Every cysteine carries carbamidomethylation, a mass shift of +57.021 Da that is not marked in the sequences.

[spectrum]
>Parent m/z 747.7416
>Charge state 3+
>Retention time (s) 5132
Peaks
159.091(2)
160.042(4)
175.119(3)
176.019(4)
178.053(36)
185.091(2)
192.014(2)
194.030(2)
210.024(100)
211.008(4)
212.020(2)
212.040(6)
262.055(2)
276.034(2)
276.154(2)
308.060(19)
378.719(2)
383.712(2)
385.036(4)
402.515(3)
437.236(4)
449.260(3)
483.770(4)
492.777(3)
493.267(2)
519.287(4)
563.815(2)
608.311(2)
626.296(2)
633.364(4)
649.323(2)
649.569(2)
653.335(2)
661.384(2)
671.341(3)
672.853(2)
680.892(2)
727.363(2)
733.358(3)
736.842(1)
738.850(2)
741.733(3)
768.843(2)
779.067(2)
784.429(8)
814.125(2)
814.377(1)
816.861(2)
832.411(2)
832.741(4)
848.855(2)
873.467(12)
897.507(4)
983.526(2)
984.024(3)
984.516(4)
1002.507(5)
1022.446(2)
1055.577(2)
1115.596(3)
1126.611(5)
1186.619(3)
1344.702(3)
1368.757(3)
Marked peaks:
- y(1), 175.119
- y(7), 784.429
- y(8), 897.507
- y(8) 2+, 449.260
- y(10), 1055.577
- y(11), 1126.611
- y(11) 2+, 563.815
- b(10), 1115.596
- b(11), 1186.619
- b(13), 1344.702
- b(13) 2+, 672.853
- y(7)-H2O 2+, 383.712
- y(10)-H2O 2+, 519.287
- parent-H2O 3+, 741.733
Putative peptide: APDPRRPPEVASAIQPTPVSR (confidence 90%)
Formula: C97H161N31O30 | Intensity explained: 14% | Bonds covered: 5 of 20 | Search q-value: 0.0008 | Protein: Pro-interleukin-16 (Il16, O54824) | Position in protein: 800-820 | Organism: Mus musculus | Residues whose order the peaks leave open: A1-V10, S12-A13, Q15-S20

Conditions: Species listed for the study: Homo sapiens and Mus musculus. Proteins were cut into peptides with trypsin. Mass spectrometer used: Q Exactive.